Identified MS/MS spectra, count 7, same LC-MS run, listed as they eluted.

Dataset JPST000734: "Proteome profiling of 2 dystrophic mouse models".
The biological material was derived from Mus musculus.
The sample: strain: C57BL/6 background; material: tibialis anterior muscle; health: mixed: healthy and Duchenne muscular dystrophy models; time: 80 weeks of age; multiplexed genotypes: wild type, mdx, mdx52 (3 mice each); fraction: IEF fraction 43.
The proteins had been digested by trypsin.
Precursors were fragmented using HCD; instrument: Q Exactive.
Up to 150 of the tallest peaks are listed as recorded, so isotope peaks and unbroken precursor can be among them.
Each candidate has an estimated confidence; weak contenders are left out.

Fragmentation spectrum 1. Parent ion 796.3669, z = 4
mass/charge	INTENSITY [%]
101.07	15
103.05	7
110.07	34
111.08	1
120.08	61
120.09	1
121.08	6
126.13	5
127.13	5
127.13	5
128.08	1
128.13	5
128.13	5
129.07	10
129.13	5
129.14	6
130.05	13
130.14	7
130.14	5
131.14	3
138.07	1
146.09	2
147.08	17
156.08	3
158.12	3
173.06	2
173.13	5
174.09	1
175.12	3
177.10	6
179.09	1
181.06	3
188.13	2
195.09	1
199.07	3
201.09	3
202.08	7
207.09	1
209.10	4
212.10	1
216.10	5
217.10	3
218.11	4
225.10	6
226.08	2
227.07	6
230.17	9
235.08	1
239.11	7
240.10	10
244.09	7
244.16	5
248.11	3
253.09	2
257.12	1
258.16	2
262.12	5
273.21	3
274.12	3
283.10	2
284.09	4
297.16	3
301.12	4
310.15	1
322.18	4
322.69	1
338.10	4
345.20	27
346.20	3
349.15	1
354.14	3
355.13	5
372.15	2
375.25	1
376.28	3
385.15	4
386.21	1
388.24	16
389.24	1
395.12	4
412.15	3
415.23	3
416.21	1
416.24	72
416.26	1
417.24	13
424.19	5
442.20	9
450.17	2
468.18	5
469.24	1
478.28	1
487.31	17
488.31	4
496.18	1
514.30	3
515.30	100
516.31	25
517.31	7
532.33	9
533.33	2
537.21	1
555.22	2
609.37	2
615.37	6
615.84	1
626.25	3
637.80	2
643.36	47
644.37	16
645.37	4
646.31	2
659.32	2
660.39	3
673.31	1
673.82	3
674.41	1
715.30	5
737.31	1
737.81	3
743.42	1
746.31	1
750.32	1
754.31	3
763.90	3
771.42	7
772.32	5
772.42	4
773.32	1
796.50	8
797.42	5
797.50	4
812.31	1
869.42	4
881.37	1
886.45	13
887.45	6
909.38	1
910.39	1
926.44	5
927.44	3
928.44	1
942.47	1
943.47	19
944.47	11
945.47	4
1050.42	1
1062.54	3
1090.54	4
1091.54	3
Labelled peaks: 147.08 is y1 +Q, 218.11 is y2 +A, 442.20 is y4 +HS, 715.30 is y7 +TGN[Deamidated], 772.32 is y8 +G, 909.38 is y9 +H, 746.31 is y14(2+), 345.20 is b1 +[TMT6plex]-D, 416.24 is b2 +A, 515.30 is b3 +V, 643.36 is b4 +Q, 771.42 is b5 +Q, 886.45 is b6 +D, 943.47 is b7 +G, 1090.54 is b8 +F, 129.07 is y1-18, 201.09 is y2-17, 424.19 is y4-18, 349.15 is y7-18(2+), 754.31 is y8-18, 737.31 is y14-18(2+), 737.81 is y14-17(2+), 869.42 is b6-17, 926.44 is b7-17, 388.24 is a2, 487.31 is a3, 615.37 is a4, 743.42 is a5, 1062.54 is a8, 173.06 is int DG, 174.09 is int NS-28, 195.09 is int HG, 202.08 is int NS, 207.09 is int HS-18, 209.10 is int AH, 216.10 is int NT, 225.10 is int HS, 239.11 is int HT, 244.09 is int QD, 253.09 is int N[Deamidated]H, 257.12 is int QQ, 262.12 is int FN, 301.12 is int QDG, 310.15 is int TAH, 372.15 is int QQD, 101.07 is Q immonium, 110.07 is H immonium, 120.08 is F immonium, 230.17 is whole tag, 126.13 is reporter, 127.13 is reporter, 127.13 is reporter, 128.13 is reporter, 128.13 is reporter, 129.13 is reporter, 129.14 is reporter, 130.14 is reporter, 130.14 is reporter, 131.14 is reporter, 111.08 is H immonium isotope, 121.08 is F immonium isotope, 346.20 is b1 isotope, 389.24 is a2 isotope, 417.24 is b2 isotope, 488.31 is a3 isotope, 516.31 is b3 isotope, 517.31 is b3 2nd isotope, 644.37 is b4 isotope, 645.37 is b4 2nd isotope, 772.42 is b5 isotope, 773.32 is y8 isotope, 887.45 is b6 isotope, 927.44 is b7-17 isotope, 928.44 is b7-17 2nd isotope, 944.47 is b7 isotope, 945.47 is b7 2nd isotope, 1091.54 is b8 isotope
Candidate: [TMT6plex]-DAVQQDGFNSLNTAHTTENHGTGN[Deamidated]HSAQ as its M+1 isotope
How sure: very likely, 90%

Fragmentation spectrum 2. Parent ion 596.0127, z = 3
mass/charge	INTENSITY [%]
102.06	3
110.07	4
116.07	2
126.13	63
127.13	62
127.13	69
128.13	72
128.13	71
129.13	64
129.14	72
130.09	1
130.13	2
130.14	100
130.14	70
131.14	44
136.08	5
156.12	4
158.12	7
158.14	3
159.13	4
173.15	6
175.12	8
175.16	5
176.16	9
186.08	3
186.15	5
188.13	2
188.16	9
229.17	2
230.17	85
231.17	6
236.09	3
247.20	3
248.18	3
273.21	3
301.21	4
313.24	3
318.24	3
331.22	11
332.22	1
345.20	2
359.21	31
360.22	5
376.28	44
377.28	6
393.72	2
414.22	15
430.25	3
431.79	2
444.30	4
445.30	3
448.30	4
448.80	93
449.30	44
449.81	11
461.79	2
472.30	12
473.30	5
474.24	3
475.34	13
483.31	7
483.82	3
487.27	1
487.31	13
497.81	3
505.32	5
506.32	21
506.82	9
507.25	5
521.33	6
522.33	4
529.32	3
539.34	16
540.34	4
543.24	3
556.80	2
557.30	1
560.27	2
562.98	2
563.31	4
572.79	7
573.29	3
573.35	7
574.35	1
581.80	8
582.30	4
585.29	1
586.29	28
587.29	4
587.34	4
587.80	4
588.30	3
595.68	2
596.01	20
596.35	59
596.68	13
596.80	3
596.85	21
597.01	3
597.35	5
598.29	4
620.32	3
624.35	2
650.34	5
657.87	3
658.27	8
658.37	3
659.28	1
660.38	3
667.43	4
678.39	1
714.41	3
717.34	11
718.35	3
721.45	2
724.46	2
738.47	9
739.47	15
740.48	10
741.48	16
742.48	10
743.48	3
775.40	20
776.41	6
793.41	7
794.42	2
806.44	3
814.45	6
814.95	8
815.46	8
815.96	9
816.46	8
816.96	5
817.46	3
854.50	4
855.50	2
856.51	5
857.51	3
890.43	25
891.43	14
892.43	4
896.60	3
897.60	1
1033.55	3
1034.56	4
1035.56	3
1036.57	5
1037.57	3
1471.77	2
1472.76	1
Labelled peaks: 376.28 is y1 +K[TMT6plex], 539.34 is y2 +Y, 896.60 is y3 +K[TMT6plex], 448.80 is y3(2+), 506.32 is y4(2+) +N[Deamidated], 657.87 is y7(2+) +TSD, 714.41 is y8(2+) +L, 359.21 is b1 +[TMT6plex]-E, 472.30 is b2 +L, 573.35 is b3 +T, 660.38 is b4 +S, 775.40 is b5 +D, 890.43 is b6 +N[Deamidated], 624.35 is b7(2+) +K[TMT6plex], 521.33 is y2-18, 497.81 is y4-17(2+), 331.22 is a1, 444.30 is a2, 596.01 is precursor(3+), 102.06 is E immonium, 136.08 is Y immonium, 230.17 is whole tag, 126.13 is reporter, 127.13 is reporter, 127.13 is reporter, 128.13 is reporter, 128.13 is reporter, 129.13 is reporter, 129.14 is reporter, 130.13 is reporter, 130.14 is reporter, 130.14 is reporter, 131.14 is reporter, 231.17 is whole tag isotope, 332.22 is a1 isotope, 360.22 is b1 isotope, 377.28 is y1 isotope, 449.30 is y3(2+) isotope, 449.81 is y3(2+) 2nd isotope, 473.30 is b2 isotope, 506.82 is y4(2+) isotope, 522.33 is y2-18 isotope, 540.34 is y2 isotope, 574.35 is b3 isotope, 658.37 is y7(2+) isotope, 776.41 is b5 isotope, 891.43 is b6 isotope, 892.43 is b6 2nd isotope, 897.60 is y3 isotope
Candidate: [TMT6plex]-ELTSDN[Deamidated]K[TMT6plex]YK[TMT6plex]
How sure: near certain, 99%

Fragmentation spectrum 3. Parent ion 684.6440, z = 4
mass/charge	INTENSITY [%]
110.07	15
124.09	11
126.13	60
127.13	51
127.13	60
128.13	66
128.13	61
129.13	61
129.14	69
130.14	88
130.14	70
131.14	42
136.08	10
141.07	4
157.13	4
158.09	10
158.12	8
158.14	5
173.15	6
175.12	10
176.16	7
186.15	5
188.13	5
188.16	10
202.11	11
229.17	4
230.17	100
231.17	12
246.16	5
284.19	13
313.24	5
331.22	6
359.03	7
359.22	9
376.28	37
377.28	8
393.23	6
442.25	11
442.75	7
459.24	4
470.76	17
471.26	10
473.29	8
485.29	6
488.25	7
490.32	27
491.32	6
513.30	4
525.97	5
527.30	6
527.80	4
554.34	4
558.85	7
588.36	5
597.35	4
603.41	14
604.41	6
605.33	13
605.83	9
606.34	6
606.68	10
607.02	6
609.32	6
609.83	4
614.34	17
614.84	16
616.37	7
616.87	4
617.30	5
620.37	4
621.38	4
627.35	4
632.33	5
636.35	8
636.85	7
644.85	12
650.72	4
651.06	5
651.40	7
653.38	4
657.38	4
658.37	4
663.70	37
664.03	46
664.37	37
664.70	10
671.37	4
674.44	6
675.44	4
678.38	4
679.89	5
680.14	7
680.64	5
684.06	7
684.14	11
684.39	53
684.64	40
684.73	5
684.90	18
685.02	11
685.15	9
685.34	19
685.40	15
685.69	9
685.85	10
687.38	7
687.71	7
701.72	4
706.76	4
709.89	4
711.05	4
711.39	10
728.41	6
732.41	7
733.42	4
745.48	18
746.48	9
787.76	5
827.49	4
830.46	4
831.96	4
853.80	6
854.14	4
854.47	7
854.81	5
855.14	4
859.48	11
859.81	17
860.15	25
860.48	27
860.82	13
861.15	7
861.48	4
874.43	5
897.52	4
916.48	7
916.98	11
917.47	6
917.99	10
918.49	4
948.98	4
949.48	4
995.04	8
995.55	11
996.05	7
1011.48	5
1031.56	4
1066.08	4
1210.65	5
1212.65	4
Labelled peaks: 376.28 is y1 +K[TMT6plex], 490.32 is y2 +N, 603.41 is y3 +L, 674.44 is y4 +A, 745.48 is y5 +A, 359.22 is b1 +[TMT6plex]-E, 488.25 is b2 +E, 617.30 is b3 +E, 609.32 is b6(2+) +K[TMT6plex]NE, 606.34 is b9(3+) +K[TMT6plex]LE, 995.04 is b11(2+) +GD, 663.70 is b11(3+), 687.38 is b12(3+) +A, 1066.08 is b13(2+) +A, 711.05 is b13(3+), 473.29 is y2-17, 331.22 is a1, 679.89 is precursor-17(4+), 684.14 is precursor(4+), 230.17 is whole tag, 126.13 is reporter, 127.13 is reporter, 127.13 is reporter, 128.13 is reporter, 128.13 is reporter, 129.13 is reporter, 129.14 is reporter, 130.14 is reporter, 130.14 is reporter, 131.14 is reporter, 231.17 is whole tag isotope, 377.28 is y1 isotope, 491.32 is y2 isotope, 604.41 is y3 isotope, 606.68 is b9(3+) isotope, 607.02 is b9(3+) 2nd isotope, 609.83 is b6(2+) isotope, 664.03 is b11(3+) isotope, 664.37 is b11(3+) 2nd isotope, 664.70 is b11(3+) 3rd isotope, 675.44 is y4 isotope, 680.14 is precursor-17(4+) isotope, 684.39 is precursor(4+) isotope, 684.64 is precursor(4+) 2nd isotope, 684.90 is precursor(4+) 3rd isotope, 687.71 is b12(3+) isotope, 711.39 is b13(3+) isotope, 746.48 is y5 isotope, 995.55 is b11(2+) isotope, 996.05 is b11(2+) 2nd isotope
Candidate: [TMT6plex]-EEEK[TMT6plex]NEK[TMT6plex]LEGDAALNK[TMT6plex] as its M+2 isotope
How sure: near certain, 99%

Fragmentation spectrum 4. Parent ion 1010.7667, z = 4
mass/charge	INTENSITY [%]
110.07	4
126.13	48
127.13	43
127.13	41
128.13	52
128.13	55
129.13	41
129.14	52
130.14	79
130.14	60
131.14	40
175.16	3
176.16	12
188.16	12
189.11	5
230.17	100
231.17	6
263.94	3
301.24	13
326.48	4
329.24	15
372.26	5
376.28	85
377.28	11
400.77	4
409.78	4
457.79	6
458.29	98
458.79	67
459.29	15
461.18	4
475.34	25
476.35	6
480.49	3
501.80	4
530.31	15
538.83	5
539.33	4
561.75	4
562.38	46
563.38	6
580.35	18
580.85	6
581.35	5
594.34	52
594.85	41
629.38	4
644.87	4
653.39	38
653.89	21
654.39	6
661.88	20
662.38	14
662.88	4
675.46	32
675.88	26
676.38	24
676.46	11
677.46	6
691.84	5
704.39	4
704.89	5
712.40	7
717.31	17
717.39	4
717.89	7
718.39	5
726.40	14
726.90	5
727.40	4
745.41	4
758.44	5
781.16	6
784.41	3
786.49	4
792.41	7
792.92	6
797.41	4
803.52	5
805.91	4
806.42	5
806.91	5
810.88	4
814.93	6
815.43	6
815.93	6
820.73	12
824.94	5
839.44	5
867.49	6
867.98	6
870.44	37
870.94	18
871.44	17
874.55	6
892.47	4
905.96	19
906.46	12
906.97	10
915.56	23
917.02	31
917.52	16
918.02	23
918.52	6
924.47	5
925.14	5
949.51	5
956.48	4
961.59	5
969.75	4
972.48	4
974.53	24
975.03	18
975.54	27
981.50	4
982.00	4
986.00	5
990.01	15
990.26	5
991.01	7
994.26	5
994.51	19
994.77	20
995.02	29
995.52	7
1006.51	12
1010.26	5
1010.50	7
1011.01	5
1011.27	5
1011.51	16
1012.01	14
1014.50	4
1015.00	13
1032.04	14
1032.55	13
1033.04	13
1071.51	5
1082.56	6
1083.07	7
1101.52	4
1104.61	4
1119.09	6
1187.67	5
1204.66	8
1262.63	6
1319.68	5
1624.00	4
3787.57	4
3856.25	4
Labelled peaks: 376.28 is y1 +K[TMT6plex], 475.34 is y2 +V, 562.38 is y3 +S, 675.46 is y4 +L, 803.52 is y5 +Q, 874.55 is y6 +A, 961.59 is y7 +S, 329.24 is b1 +[TMT6plex]-V, 372.26 is b3(2+) +GK[TMT6plex], 400.77 is b4(2+) +G, 915.56 is b5 +D, 458.29 is b5(2+), 501.80 is b6(2+) +S, 530.31 is b7(2+) +G, 1187.67 is b8 +Q, 594.34 is b8(2+), 675.88 is b9(2+) +Y, 726.40 is b10(2+) +T, 806.42 is b11(2+) +C[Carbamidomethyl], 870.44 is b12(2+) +Q, 905.96 is b13(2+) +A, 956.48 is b14(2+) +T, 1071.51 is b16(2+) +N[Deamidated]D, 786.49 is y5-17, 1204.66 is y9-64, 717.39 is b10-18(2+), 717.89 is b10-17(2+), 797.41 is b11-18(2+), 1319.68 is b19-17(2+), 301.24 is a1, 994.26 is precursor-64(4+), 1010.26 is precursor(4+), 461.18 is int TC[Carbamidomethyl]QA, 629.38 is int DVGK[TMT6plex], 230.17 is whole tag, 126.13 is reporter, 127.13 is reporter, 127.13 is reporter, 128.13 is reporter, 128.13 is reporter, 129.13 is reporter, 129.14 is reporter, 130.14 is reporter, 130.14 is reporter, 131.14 is reporter, 231.17 is whole tag isotope, 377.28 is y1 isotope, 458.79 is b5(2+) isotope, 459.29 is b5(2+) 2nd isotope, 476.35 is y2 isotope, 563.38 is y3 isotope, 594.85 is b8(2+) isotope, 676.38 is b9(2+) isotope, 676.46 is y4 isotope, 677.46 is y4 2nd isotope, 718.39 is b10-17(2+) isotope, 726.90 is b10(2+) isotope, 727.40 is b10(2+) 2nd isotope, 806.91 is b11(2+) isotope, 870.94 is b12(2+) isotope, 871.44 is b12(2+) 2nd isotope, 906.46 is b13(2+) isotope, 906.97 is b13(2+) 2nd isotope, 994.51 is precursor-64(4+) isotope, 994.77 is precursor-64(4+) 2nd isotope, 995.02 is precursor-64(4+) 3rd isotope
Candidate: [TMT6plex]-VGK[TMT6plex]GDSGQYTC[Carbamidomethyl]QATN[Deamidated]DVGK[TMT6plex]DM[Oxidation]C[Carbamidomethyl]SAQLSVK[TMT6plex] as its M+2 isotope
How sure: very likely, 90%

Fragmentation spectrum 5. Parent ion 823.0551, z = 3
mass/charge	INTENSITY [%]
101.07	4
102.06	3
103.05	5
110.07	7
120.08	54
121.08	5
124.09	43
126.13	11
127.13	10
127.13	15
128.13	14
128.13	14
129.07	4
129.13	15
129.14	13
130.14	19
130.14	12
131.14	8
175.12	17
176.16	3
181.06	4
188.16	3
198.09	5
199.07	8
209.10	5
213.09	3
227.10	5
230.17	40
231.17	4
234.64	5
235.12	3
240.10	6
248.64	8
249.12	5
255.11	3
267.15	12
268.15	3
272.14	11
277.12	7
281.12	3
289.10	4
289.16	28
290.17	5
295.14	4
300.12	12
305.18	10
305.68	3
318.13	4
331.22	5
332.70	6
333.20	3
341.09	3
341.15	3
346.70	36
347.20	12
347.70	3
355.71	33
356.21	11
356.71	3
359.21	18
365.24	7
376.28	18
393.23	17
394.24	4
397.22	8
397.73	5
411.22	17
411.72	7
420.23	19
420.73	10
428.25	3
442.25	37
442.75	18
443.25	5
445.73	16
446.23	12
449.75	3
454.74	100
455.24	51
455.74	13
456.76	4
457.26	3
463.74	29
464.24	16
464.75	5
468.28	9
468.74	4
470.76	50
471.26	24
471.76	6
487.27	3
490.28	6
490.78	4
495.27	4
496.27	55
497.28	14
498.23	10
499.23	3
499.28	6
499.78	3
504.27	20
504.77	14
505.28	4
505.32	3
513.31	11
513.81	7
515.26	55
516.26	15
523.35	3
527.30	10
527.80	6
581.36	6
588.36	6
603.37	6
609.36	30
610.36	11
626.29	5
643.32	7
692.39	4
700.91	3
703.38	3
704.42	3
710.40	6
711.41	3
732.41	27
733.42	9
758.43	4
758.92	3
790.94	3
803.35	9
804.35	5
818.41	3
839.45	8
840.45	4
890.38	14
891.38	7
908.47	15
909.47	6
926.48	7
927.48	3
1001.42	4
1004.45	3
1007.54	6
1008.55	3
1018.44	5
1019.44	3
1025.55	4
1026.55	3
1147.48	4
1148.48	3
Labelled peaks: 175.12 is y1 +R, 289.16 is y2 +N, 515.26 is y4 +PE, 643.32 is y5 +Q, 803.35 is y6 +C[Carbamidomethyl], 890.38 is y7 +S, 1018.44 is y8 +Q, 1147.48 is y9 +E, 359.21 is b1 +[TMT6plex]-E, 496.27 is b2 +H, 248.64 is b2(2+), 609.36 is b3 +L, 305.18 is b3(2+), 710.40 is b4 +T, 355.71 is b4(2+), 839.45 is b5 +E, 420.23 is b5(2+), 926.48 is b6 +S, 463.74 is b6(2+), 1025.55 is b7 +V, 272.14 is y2-17, 498.23 is y4-17, 626.29 is y5-17, 1001.42 is y8-17, 692.39 is b4-18, 346.70 is b4-18(2+), 411.22 is b5-18(2+), 908.47 is b6-18, 454.74 is b6-18(2+), 1007.54 is b7-18, 504.27 is b7-18(2+), 331.22 is a1, 468.28 is a2, 581.36 is a3, 227.10 is int PE, 249.12 is int FE-28, 267.15 is int FF-28, 277.12 is int FE, 289.10 is int C[Carbamidomethyl]Q, 295.14 is int FF, 300.12 is int TES-18, 318.13 is int TES, 341.15 is int PEN, 101.07 is Q immonium, 102.06 is E immonium, 110.07 is H immonium, 120.08 is F immonium, 230.17 is whole tag, 126.13 is reporter, 127.13 is reporter, 127.13 is reporter, 128.13 is reporter, 128.13 is reporter, 129.13 is reporter, 129.14 is reporter, 130.14 is reporter, 130.14 is reporter, 131.14 is reporter, 121.08 is F immonium isotope, 231.17 is whole tag isotope, 268.15 is int FF-28 isotope, 290.17 is y2 isotope, 305.68 is b3(2+) isotope, 347.20 is b4-18(2+) isotope, 347.70 is b4-18(2+) 2nd isotope, 356.21 is b4(2+) isotope, 356.71 is b4(2+) 2nd isotope, 411.72 is b5-18(2+) isotope, 420.73 is b5(2+) isotope, 455.24 is b6-18(2+) isotope, 455.74 is b6-18(2+) 2nd isotope, 464.24 is b6(2+) isotope, 464.75 is b6(2+) 2nd isotope, 497.28 is b2 isotope, 499.23 is y4-17 isotope, 504.77 is b7-18(2+) isotope, 505.28 is b7-18(2+) 2nd isotope, 516.26 is y4 isotope, 610.36 is b3 isotope, 711.41 is b4 isotope, 804.35 is y6 isotope, 840.45 is b5 isotope, 891.38 is y7 isotope, 909.47 is b6-18 isotope, 927.48 is b6 isotope, 1008.55 is b7-18 isotope, 1019.44 is y8 isotope, 1026.55 is b7 isotope, 1148.48 is y9 isotope
Candidate: [TMT6plex]-EHLTESVFFEQSC[Carbamidomethyl]QPENR as its M+1 isotope
How sure: very likely, 90%

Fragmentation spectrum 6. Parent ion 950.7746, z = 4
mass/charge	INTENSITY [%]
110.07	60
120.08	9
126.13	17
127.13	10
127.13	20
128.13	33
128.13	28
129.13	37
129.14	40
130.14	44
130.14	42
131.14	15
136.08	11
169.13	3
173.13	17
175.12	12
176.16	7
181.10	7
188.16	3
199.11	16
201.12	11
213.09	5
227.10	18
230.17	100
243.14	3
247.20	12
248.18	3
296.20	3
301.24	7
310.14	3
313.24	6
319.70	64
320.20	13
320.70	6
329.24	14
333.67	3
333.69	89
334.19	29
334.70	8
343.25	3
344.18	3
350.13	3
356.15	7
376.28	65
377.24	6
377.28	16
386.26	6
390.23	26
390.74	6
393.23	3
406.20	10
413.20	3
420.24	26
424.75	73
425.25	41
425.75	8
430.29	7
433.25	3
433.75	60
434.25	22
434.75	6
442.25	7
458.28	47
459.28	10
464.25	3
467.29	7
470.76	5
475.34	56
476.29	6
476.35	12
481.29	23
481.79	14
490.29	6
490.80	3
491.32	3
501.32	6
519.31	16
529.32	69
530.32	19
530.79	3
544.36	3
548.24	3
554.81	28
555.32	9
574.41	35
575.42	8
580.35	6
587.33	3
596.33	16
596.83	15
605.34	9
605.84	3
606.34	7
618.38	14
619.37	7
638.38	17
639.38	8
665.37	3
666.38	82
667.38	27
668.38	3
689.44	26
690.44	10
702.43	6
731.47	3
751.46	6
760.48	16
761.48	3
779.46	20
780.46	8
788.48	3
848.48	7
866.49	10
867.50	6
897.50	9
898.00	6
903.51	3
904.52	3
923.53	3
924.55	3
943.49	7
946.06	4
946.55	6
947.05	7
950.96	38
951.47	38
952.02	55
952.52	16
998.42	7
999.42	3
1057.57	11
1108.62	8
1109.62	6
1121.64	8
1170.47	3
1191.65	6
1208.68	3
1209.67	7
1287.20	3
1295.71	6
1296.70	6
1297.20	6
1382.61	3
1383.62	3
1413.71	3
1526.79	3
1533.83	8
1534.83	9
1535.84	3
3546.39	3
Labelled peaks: 376.28 is y1 +K[TMT6plex], 475.34 is y2 +V, 574.41 is y3 +V, 689.44 is y4 +D, 760.48 is y5 +A, 1121.64 is y8 +PTY, 1208.68 is y9 +S, 1533.83 is y12 +PVE, 946.06 is y13(2+) +K[TMT6plex], 1295.71 is y20(2+), 329.24 is b1 +[TMT6plex]-V, 458.28 is b2 +E, 529.32 is b3 +A, 666.38 is b4 +H, 333.69 is b4(2+), 779.46 is b5 +I, 390.23 is b5(2+), 866.49 is b6 +S, 433.75 is b6(2+), 490.29 is b7(2+) +L, 1108.62 is b8 +E, 554.81 is b8(2+), 1209.67 is b9 +T, 605.34 is b9(2+), 848.48 is b6-18, 424.75 is b6-18(2+), 481.29 is b7-18(2+), 1191.65 is b9-18, 596.33 is b9-18(2+), 1287.20 is b20-18(2+), 301.24 is a1, 430.29 is a2, 501.32 is a3, 638.38 is a4, 751.46 is a5, 173.13 is int IS-28, 181.10 is int TP-18, 199.11 is int TP, 201.12 is int IS, 227.10 is int PE, 243.14 is int LE, 344.18 is int LET, 350.13 is int YAD, 356.15 is int PEE, 413.20 is int PVES, 544.36 is int SVK[TMT6plex], 548.24 is int PTYAD, 110.07 is H immonium, 136.08 is Y immonium, 230.17 is whole tag, 126.13 is reporter, 127.13 is reporter, 127.13 is reporter, 128.13 is reporter, 128.13 is reporter, 129.13 is reporter, 129.14 is reporter, 130.14 is reporter, 130.14 is reporter, 131.14 is reporter, 334.19 is b4(2+) isotope, 334.70 is b4(2+) 2nd isotope, 377.28 is y1 isotope, 390.74 is b5(2+) isotope, 425.25 is b6-18(2+) isotope, 425.75 is b6-18(2+) 2nd isotope, 434.25 is b6(2+) isotope, 434.75 is b6(2+) 2nd isotope, 459.28 is b2 isotope, 476.35 is y2 isotope, 481.79 is b7-18(2+) isotope, 490.80 is b7(2+) isotope, 530.32 is b3 isotope, 555.32 is b8(2+) isotope, 575.42 is y3 isotope, 596.83 is b9-18(2+) isotope, 605.84 is b9(2+) isotope, 639.38 is a4 isotope, 667.38 is b4 isotope, 668.38 is b4 2nd isotope, 690.44 is y4 isotope, 761.48 is y5 isotope, 780.46 is b5 isotope, 867.50 is b6 isotope, 946.55 is y13(2+) isotope, 947.05 is y13(2+) 2nd isotope, 1109.62 is b8 isotope, 1534.83 is y12 isotope, 1535.84 is y12 2nd isotope
Candidate: [TMT6plex]-VEAHISLETPEEGTSVK[TMT6plex]PVESPTYADVVK[TMT6plex] as its M+1 isotope
How sure: near certain, 99%

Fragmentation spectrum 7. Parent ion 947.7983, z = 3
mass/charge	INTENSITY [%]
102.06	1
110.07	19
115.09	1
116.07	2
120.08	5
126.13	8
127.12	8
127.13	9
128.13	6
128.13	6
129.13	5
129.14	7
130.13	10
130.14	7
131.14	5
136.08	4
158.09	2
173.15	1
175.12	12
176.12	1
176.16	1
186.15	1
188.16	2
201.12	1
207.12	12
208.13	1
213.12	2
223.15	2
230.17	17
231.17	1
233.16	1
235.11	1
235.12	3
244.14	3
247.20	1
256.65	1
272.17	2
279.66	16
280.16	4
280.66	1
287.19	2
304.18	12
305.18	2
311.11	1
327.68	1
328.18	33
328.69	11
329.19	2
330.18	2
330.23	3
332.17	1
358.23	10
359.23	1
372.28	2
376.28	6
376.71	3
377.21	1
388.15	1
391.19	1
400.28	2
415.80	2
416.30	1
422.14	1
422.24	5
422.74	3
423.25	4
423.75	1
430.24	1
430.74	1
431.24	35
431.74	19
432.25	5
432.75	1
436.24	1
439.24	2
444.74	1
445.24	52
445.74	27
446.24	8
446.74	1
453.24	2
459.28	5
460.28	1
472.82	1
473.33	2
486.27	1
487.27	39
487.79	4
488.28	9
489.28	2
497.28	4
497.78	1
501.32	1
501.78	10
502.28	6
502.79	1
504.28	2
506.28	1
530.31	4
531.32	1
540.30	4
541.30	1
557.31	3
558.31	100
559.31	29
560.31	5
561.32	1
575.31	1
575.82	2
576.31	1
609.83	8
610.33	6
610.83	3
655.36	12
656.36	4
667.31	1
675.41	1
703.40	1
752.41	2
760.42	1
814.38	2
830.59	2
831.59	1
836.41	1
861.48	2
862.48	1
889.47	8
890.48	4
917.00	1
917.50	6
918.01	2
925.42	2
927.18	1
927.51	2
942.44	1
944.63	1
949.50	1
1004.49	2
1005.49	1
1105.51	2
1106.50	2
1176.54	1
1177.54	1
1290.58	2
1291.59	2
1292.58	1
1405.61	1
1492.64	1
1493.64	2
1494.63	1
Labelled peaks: 175.12 is y1 +R, 391.19 is y3 +TD, 504.28 is y4 +L, 667.31 is y5 +M[Dioxidation], 814.38 is y6 +F, 942.44 is y7 +Q, 1176.54 is y9 +AY, 1290.58 is y10 +N, 1405.61 is y11 +D, 1492.64 is y12 +S, 358.23 is b1 +[TMT6plex]-Q, 487.27 is b2 +E, 558.31 is b3 +A, 655.36 is b4 +P, 752.41 is b5 +P, 889.47 is b6 +H, 445.24 is b6(2+), 501.78 is b7(2+) +I, 575.31 is b8(2+) +F, 158.09 is y1-17, 486.27 is y4-18, 540.30 is b3-18, 436.24 is b6-18(2+), 609.83 is b9-18(2+), 330.23 is a1, 459.28 is a2, 530.31 is a3, 861.48 is a6, 201.12 is int SI, 207.12 is int PH-28, 235.11 is int FS, 235.12 is int PH, 311.11 is int FM[Dioxidation], 332.17 is int PPH, 388.15 is int SDNA, 102.06 is E immonium, 110.07 is H immonium, 120.08 is F immonium, 136.08 is Y immonium, 230.17 is whole tag, 126.13 is reporter, 127.12 is reporter, 127.13 is reporter, 128.13 is reporter, 128.13 is reporter, 129.13 is reporter, 129.14 is reporter, 130.13 is reporter, 130.14 is reporter, 131.14 is reporter, 176.12 is y1 isotope, 208.13 is int PH-28 isotope, 231.17 is whole tag isotope, 359.23 is b1 isotope, 445.74 is b6(2+) isotope, 446.24 is b6(2+) 2nd isotope, 446.74 is b6(2+) 3rd isotope, 460.28 is a2 isotope, 488.28 is b2 isotope, 489.28 is b2 2nd isotope, 502.28 is b7(2+) isotope, 502.79 is b7(2+) 2nd isotope, 531.32 is a3 isotope, 541.30 is b3-18 isotope, 559.31 is b3 isotope, 560.31 is b3 2nd isotope, 561.32 is b3 3rd isotope, 610.33 is b9-18(2+) isotope, 610.83 is b9-18(2+) 2nd isotope, 656.36 is b4 isotope, 862.48 is a6 isotope, 890.48 is b6 isotope, 1177.54 is y9 isotope, 1291.59 is y10 isotope, 1292.58 is y10 2nd isotope, 1493.64 is y12 isotope
Candidate: [TMT6plex]-QEAPPHIFSISDNAYQFM[Dioxidation]LTDR
How sure: very likely, 90%